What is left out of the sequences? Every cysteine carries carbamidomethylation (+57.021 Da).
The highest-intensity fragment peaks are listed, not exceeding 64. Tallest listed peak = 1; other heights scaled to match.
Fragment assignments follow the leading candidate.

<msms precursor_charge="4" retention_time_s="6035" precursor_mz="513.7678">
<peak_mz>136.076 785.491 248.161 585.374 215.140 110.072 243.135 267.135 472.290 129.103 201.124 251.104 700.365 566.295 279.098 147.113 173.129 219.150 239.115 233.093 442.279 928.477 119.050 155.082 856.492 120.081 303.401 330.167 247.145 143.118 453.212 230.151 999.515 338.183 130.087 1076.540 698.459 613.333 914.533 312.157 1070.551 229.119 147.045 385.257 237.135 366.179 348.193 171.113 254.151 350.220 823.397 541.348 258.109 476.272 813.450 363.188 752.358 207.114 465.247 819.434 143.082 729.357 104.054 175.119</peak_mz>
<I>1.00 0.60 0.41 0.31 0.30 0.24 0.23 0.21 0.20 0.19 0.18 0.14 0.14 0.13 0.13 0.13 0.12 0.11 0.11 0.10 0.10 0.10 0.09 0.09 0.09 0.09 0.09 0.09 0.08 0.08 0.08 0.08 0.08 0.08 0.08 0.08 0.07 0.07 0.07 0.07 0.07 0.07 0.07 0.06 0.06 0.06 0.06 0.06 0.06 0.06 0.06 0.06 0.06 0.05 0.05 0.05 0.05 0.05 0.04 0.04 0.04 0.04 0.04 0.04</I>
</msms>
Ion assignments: y1 +K 147.113; y2 +T 248.161; y3 +D 363.188; y4 +I 476.272; y5 +H 613.333; y6 +S 700.365; y7 +L 813.450; y8 +D 928.477; y9 +A 999.515; y10 +A 1070.551; b2 +YD 279.098; b6 729.357; y1-H2O 129.103; y1-NH3 130.087; y2-H2O 230.151; a2 251.104; internal PGV 254.151; internal AAD 258.109; internal IDT-H2O 312.157; internal IDT 330.167; internal VHT 338.183; internal IVH 350.220; internal HID 366.179; internal DLSH 453.212; internal DIVH 465.247; immonium H 110.072; immonium Y 136.076
Hits:
1) YDIVHTPGVAADLSHIDTK (prob. 0.99)
Formula: C91H142N24O30; Theoretical neutral mass: 2051.0324 Da; Matched intensity: 46%; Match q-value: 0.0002; Measured neutral mass: 2051.042 Da; Order taken from the database: Y1-D2, I3-T6, P7-V9

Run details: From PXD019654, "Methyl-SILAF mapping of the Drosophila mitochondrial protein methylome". In terms of species, the sample is from Drosophila melanogaster. Proteolysis was carried out with trypsin. Which fragmentation method? HCD.